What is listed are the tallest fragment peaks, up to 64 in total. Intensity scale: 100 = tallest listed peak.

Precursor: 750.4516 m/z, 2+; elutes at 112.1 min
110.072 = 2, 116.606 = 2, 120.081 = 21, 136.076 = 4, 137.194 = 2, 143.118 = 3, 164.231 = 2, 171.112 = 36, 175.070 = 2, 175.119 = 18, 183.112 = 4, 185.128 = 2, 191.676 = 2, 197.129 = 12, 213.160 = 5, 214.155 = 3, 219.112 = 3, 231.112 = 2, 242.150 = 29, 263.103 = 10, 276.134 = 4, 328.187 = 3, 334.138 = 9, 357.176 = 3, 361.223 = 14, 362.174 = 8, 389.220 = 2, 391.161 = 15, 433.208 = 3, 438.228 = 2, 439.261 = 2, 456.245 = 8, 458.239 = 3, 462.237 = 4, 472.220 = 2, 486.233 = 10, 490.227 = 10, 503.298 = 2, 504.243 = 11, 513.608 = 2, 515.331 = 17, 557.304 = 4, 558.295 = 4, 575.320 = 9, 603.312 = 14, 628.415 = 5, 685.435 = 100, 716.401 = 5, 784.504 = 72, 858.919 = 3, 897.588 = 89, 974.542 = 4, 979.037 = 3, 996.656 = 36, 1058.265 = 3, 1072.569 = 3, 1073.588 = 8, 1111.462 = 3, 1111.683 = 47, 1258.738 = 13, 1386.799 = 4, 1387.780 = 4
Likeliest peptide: LGAFDVLVGINLLR 0.99
Modified residues: none
Elemental formula: C70H118N18O18
Monoisotopic mass: 1498.8871 Da
Matched intensity: 83%
Source protein: UvrABC system protein B (uvrB, A1B1L9)
Protein's organism: Paracoccus denitrificans
Observed mass: 1498.889 Da
Peak annotations:
110.072 = 2 (none), 116.606 = 2 (none), 120.081 = 21 (imm(F)), 136.076 = 4 (none), 137.194 = 2 (none), 143.118 = 3 (a2), 164.231 = 2 (none), 171.112 = 36 (b2), 175.070 = 2 (none), 175.119 = 18 (y1), 183.112 = 4 (none), 185.128 = 2 (none), 191.676 = 2 (none), 197.129 = 12 (none), 213.160 = 5 (int VL), 214.155 = 3 (a3), 219.112 = 3 (int AF), 231.112 = 2 (none), 242.150 = 29 (b3), 263.103 = 10 (int FD), 276.134 = 4 (int GAF), 328.187 = 3 (int DVL), 334.138 = 9 (int AFD), 357.176 = 3 (none), 361.223 = 14 (a4), 362.174 = 8 (none), 389.220 = 2 (b4), 391.161 = 15 (int GAFD), 433.208 = 3 (int AFDV), 438.228 = 2 (none), 439.261 = 2 (none), 456.245 = 8 (none), 458.239 = 3 (none), 462.237 = 4 (none), 472.220 = 2 (none), 486.233 = 10 (b5-H2O), 490.227 = 10 (none), 503.298 = 2 (none), 504.243 = 11 (b5), 513.608 = 2 (none), 515.331 = 17 (y4), 557.304 = 4 (none), 558.295 = 4 (none), 575.320 = 9 (a6), 603.312 = 14 (b6), 628.415 = 5 (y5), 685.435 = 100 (y6), 716.401 = 5 (b7), 784.504 = 72 (y7), 858.919 = 3 (none), 897.588 = 89 (y8), 974.542 = 4 (none), 979.037 = 3 (none), 996.656 = 36 (y9), 1058.265 = 3 (none), 1072.569 = 3 (none), 1073.588 = 8 (none), 1111.462 = 3 (none), 1111.683 = 47 (y10), 1258.738 = 13 (y11), 1386.799 = 4 (y13), 1387.780 = 4 (none)

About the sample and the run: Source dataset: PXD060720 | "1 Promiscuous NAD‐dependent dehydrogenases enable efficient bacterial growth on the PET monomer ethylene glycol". Sample: Paracoccus denitrificans SD1. The digesting enzyme was trypsin. Fragment spectra were generated by HCD and measured on Orbitrap Exploris 480.